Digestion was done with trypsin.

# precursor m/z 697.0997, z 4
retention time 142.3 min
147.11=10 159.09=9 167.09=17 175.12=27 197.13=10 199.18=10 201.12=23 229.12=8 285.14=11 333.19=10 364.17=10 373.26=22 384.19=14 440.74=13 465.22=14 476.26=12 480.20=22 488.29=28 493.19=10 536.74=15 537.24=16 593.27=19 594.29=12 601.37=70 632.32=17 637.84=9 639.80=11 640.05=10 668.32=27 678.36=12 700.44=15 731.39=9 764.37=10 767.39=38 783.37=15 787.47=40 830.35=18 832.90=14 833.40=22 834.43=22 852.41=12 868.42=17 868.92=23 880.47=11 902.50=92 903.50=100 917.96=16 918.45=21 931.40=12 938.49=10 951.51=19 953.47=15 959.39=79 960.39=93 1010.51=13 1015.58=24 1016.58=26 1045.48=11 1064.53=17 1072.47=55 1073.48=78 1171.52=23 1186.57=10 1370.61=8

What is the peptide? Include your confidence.
FHPSQAVIAVAVGSHIMEFDALTGC(+57.02)K
Chance of being right: 99%
Next best: none

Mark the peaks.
[(147.11, "y1"), (285.14, "b2"), (364.17, "y3"), (384.19, "b7^2+"), (440.74, "b8^2+"), (465.22, "y4"), (476.26, "b9^2+"), (632.32, "y6-NH3"), (668.32, "b6"), (764.37, "y7"), (767.39, "b7"), (783.37, "y14^2+"), (832.90, "y15^2+"), (833.40, "y15^2+ isotope"), (834.43, "y24^3+"), (868.42, "y16^2+"), (868.92, "y16^2+ isotope"), (880.47, "b8"), (917.96, "y17^2+"), (951.51, "b9"), (953.47, "y18^2+"), (1171.52, "y10")]